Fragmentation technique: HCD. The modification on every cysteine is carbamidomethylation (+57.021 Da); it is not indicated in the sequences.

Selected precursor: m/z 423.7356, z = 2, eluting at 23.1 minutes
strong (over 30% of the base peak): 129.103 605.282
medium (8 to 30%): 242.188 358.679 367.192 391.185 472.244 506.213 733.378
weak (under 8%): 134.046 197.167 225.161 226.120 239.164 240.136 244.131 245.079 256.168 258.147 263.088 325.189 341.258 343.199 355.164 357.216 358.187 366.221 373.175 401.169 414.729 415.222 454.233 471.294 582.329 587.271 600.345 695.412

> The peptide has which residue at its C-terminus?
Aspartate, D.

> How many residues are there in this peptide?
Number of residues: 7.

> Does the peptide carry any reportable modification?
No modifications to list.

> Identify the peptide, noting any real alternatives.
1. LKVDKED (prob. 0.99)

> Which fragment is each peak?
- y1, 134.046
- y2, 263.088
- y3, 391.185
- y4, 506.213
- y5, 605.282
- y6, 733.378
- y6^2, 367.192
- b2, 242.188
- b3, 341.258
- b6^2, 357.216
- y2-H2O, 245.079
- y3-H2O, 373.175
- y5-H2O, 587.271
- y6-H2O^2, 358.187
- y6-NH3^2, 358.679
- b2-NH3, 225.161
- b6-H2O, 695.412
- precursor-H2O^2, 414.729
- precursor-NH3^2, 415.222
- int KE-H2O, 240.136
- int DK, 244.131
- int KE, 258.147
- int KVD, 343.199
- int KVDK, 471.294
- int VDKE, 472.244

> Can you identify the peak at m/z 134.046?
m/z 134.046 corresponds to y1, i.e. the last residue (D), charge 1+.

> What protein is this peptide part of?
4'-phosphopantetheine phosphatase (PANK4, Q9NVE7), residues 140 to 146.

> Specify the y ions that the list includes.
y1, y2, y3, y4, y5 and y6.